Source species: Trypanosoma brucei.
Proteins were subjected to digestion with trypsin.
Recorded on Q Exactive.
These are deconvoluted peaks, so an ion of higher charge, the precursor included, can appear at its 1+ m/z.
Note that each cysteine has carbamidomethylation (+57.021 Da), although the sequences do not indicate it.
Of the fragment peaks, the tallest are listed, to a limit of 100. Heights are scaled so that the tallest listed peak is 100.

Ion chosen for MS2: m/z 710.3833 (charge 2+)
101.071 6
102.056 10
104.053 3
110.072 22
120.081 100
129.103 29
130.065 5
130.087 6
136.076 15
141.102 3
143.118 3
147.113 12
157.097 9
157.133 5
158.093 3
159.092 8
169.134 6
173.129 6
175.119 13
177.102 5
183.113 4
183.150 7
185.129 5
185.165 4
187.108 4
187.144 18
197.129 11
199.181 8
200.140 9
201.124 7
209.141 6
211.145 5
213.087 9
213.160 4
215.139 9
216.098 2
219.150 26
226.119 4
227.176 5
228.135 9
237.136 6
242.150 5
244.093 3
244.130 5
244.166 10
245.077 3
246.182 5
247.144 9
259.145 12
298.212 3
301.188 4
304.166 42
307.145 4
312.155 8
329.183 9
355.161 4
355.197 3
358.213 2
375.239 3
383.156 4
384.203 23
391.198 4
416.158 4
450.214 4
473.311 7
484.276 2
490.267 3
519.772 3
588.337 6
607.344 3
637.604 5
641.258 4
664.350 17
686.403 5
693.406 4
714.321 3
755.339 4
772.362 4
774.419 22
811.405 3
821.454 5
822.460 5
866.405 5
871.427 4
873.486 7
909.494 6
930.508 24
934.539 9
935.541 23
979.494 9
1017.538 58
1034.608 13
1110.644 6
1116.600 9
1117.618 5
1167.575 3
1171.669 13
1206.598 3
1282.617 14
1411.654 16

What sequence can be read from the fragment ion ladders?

Precursor m/z 710.3833 at 2+ works out to 1418.752 Da neutral mass.

y-ion series, C-terminus onward, starting at 19.018 (water plus a proton):
y1 147.113: +128.095 = K
y2 246.182: +99.069 = V
y4 473.311: +227.129 = possibly A + R, or L/I + N, or Q + V (order not shown)
y5 588.337: +115.026 = D
y6 774.419: +186.082 = W
y7 873.486: +99.067 = V
y8 930.508: +57.022 = G
y9 1017.538: +87.030 = S
y10 1116.600: +99.062 = V
Last y -> MH+ (whole peptide): 303.16 = possibly F + R (order not shown)

Take a proton (1.007) as the start and read the b series from the N-terminus:
b ion 157.097: +156.090 = possibly R, or G + V (order not shown)
b ion 304.166: +147.069 = F
b ion 490.267: +186.101 = possibly S + V (order not shown)

These singly charged ions give only part of the sequence: [gap 156.090]FVSGVWD[gap 227.129]VK.

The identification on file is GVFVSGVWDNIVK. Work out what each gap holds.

The gap of 156.090 is GV, calculated 156.090.
The gap of 227.129 is NI, calculated 227.127.
The peptide's calculated mass is 1418.756 Da.

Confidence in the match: 99%
Annotation:
imm F: 120.081
a2: 129.103
y1-NH3: 130.087
y1: 147.113
b2: 157.097
imm W: 159.092
int(VSG-H2O): 226.119
int(VSG): 244.130
y2: 246.182
b3: 304.166
int(FVSG): 391.198
int(WDN): 416.158
y4: 473.311
b5: 490.267
y5: 588.337
y6: 774.419
y7: 873.486
y8: 930.508
y9: 1017.538
y10: 1116.600